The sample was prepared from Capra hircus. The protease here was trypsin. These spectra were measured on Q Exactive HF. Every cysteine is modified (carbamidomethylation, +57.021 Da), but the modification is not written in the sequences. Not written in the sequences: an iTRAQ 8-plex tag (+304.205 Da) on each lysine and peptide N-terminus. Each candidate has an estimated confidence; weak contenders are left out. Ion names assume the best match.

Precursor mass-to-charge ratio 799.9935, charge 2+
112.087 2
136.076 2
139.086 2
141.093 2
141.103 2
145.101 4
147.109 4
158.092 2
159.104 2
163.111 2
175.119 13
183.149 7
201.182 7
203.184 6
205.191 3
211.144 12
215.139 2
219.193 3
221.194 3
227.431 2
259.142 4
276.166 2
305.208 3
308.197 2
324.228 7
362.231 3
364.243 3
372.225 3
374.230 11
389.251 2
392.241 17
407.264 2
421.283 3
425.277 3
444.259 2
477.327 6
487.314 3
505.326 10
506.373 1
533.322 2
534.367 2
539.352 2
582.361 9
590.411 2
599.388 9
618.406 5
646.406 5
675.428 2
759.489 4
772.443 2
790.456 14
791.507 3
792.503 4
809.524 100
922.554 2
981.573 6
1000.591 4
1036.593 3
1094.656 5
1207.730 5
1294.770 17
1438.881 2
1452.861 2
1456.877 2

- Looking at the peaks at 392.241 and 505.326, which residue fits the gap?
  gap=113.085; residue=leucine or isoleucine (L/I); residue mass=113.084

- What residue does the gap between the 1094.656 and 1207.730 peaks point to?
  Gap 113.074: leucine or isoleucine (L/I), residue mass 113.084.

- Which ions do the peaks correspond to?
  y7: 809.52
b1: 392.24
b5: 790.46
y1: 175.12
internal PL: 211.14
b2: 505.33
y5-NH3: 582.36
y5: 599.39
internal PL-CO: 183.15
internal LPL: 324.23
y9: 981.57
a2: 477.33
y10: 1094.66
y11: 1207.73
b3: 618.41
y2-NH3: 259.14
b7: 1000.59
y7-NH3: 792.50
y3-NH3: 372.23
y7-H2O: 791.51
b2-H2O: 487.31
internal PLPL: 421.28
internal PLLT: 425.28
a1: 364.24
y1-NH3: 158.09
b5-H2O: 772.44
y2: 276.17
y3: 389.25
b4: 675.43
internal PLP: 308.20
a3: 590.41
R-NH3 immonium: 112.09
internal LT: 215.14

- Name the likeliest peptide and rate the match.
  SLLGDPLPLLTR - very high

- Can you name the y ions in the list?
  y1, y2, y3, y5, y7, y9, y10 and y11.

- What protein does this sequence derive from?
  Protein deacetylase HDAC6 (HDAC6, A0A452E289), residues 657 to 668 (not unique: other genes encoding it, 1).